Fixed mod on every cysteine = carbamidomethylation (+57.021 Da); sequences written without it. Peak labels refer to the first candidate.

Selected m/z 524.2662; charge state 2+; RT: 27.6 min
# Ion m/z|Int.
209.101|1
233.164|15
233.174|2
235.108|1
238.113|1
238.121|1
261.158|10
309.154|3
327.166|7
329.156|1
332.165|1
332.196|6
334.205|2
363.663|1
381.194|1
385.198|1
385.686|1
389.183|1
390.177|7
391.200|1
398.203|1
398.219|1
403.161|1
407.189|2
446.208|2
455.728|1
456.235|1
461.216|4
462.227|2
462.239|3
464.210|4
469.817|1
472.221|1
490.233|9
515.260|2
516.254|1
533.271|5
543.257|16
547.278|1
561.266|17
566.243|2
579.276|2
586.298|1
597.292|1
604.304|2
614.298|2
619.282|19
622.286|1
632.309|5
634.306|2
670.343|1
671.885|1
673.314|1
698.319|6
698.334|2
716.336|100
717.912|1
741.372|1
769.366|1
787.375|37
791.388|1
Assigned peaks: [(390.18, "y3"), (461.22, "y4"), (619.28, "y6"), (716.34, "y7"), (787.38, "y8"), (261.16, "b2"), (332.20, "b3"), (209.10, "y2-H2O"), (698.32, "y7-H2O"), (769.37, "y8-H2O"), (233.16, "a2"), (515.26, "precursor-H2O++"), (235.11, "int AY"), (327.17, "int APGT"), (407.19, "int TAYA"), (490.23, "int PGTAY"), (561.27, "int PGTAYA")]
Candidate: FLAPGTAYAH
ID confidence: very strong, 99%
Mods: none | Monoisotopic mass: 1046.5185 Da | Precursor error: -0.7 ppm | Share of listed intensity explained: 74% | Cleavages seen: 5 of 9 | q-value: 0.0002 | Source protein: 3-oxoacyl-[acyl-carrier-protein] synthase 1 (CCNA_03835, A0A0H3CCM3) | Measured neutral mass: 1046.518 Da | Residues whose order the peaks leave open: F1-L2, G5-T6, Y8-H10

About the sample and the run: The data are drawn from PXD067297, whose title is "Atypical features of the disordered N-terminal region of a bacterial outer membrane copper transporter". The sample was obtained from Caulobacter vibrioides NA1000. The sample: strain: NA1000; medium: PYE. Proteolytic enzyme: trypsin. The peptides were measured on timsTOF Pro.